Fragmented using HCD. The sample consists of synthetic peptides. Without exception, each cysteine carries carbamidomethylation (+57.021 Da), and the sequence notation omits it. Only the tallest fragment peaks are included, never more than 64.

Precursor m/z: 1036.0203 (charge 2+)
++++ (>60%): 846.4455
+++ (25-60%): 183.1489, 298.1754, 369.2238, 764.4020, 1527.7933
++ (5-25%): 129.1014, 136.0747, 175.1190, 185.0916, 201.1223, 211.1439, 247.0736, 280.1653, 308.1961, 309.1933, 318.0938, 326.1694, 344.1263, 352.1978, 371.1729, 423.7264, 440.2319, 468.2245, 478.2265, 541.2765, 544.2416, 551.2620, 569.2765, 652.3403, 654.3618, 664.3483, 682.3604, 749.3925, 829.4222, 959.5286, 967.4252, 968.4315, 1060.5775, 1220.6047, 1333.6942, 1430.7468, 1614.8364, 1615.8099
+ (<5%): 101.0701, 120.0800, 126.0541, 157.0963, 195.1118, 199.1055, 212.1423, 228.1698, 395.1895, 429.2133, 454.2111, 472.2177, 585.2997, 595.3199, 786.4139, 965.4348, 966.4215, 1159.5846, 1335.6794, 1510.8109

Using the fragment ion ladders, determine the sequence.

Neutral precursor mass: 2070.026 Da, from m/z 1036.0203 at charge 2+.

y-ion series, C-terminus onward, starting at 19.018 (water plus a proton):
y1 175.1190: +156.1012 = R
y3 369.2238: +194.1048 = a mass that would fit P + P
y5 595.3199: +226.0961 = maybe E + P; order not shown
y6 652.3403: +57.0204 = G
y7 749.3925: +97.0522 = P
y8 846.4455: +97.0530 = P
y9 959.5286: +113.0831 = L/I
y10 1060.5775: +101.0489 = T
y11 1220.6047: +160.0272 = C(+57.02)
y12 1333.6942: +113.0895 = L/I
y13 1430.7468: +97.0526 = P
y14 1527.7933: +97.0465 = P
y15 1614.8364: +87.0431 = S
End of the y ladder to MH+: 456.20 = a gap of unknown composition

b series, N-terminal end first, starting from the mass of a proton (1.007):
b2 247.0736: +246.0663 = maybe D + M; order not shown
b3 344.1263: +97.0527 = P
b5 544.2416: +200.1153 = maybe L/I + S, or T + V; order not shown

Joining the ladders at b 344.1263 and y 1614.8364: 113.08 = L/I

Sequence with mass gaps: {246.0663}PLSPPLCTLPPG{226.0961}{194.1048}R. Any L could be I.

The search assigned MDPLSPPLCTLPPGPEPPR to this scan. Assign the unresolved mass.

- MD: calculated 246.067, observed 246.0663
- PE: calculated 226.095, observed 226.0961
- PP: calculated 194.106, observed 194.1048
Peptide mass: 2070.028 Da (calculated).

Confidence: 0.99
Explained peaks: y1 at 175.12, y3 at 369.22, y5 at 595.32, y6 at 652.34, y7 at 749.39, y8 at 846.45, y9 at 959.53, y10 at 1060.58, y11 at 1220.60, y12 at 1333.69, y13 at 1430.75, y14 at 1527.79, y14++ at 764.40, y15 at 1614.84, b2 at 247.07, b3 at 344.13, b5 at 544.24, y3-NH3 at 352.20, y8-NH3 at 829.42, int. SP-CO at 157.10, int. PL-CO at 183.15, int. SP at 185.09, int. PP at 195.11, int. LS at 201.12, int. PL at 211.14, int. PLS-H2O at 280.17, int. PLS at 298.18, int. PPL at 308.20, int. DPL at 326.17, int. PLC at 371.17, int. PPLC at 468.22, int. PPGPE at 478.23, int. PPLCT at 569.28, int. PPLCTL at 682.36